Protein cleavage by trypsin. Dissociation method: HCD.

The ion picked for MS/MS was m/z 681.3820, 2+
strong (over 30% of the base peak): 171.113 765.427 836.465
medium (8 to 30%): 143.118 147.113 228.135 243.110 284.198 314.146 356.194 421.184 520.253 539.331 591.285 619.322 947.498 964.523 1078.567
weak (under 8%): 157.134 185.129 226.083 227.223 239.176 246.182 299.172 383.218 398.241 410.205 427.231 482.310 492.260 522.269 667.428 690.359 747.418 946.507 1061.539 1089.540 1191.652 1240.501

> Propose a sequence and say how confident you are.
* VALNQAPEGHVVK 99%

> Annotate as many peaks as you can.
143.118  a2
147.113  y1
157.134  int AL-CO
171.113  b2
185.129  int AL
228.135  int LN
243.110  int NQ
246.182  y2
284.198  b3
299.172  int ALN
314.146  int NQA
356.194  int LNQ
383.218  y7²⁺
398.241  b4
421.184  int PEGH
427.231  int ALNQ
482.310  y4
520.253  int PEGHV
539.331  y5
619.322  int PEGHVV
747.418  y7-H2O
765.427  y7
836.465  y8
946.507  y9-H2O
947.498  y9-NH3
964.523  y9
1061.539  y10-NH3
1078.567  y10
1191.652  y11

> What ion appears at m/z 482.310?
The signal at m/z 482.310 is annotated y4: the last 4 residues (HVVK), charge 1+.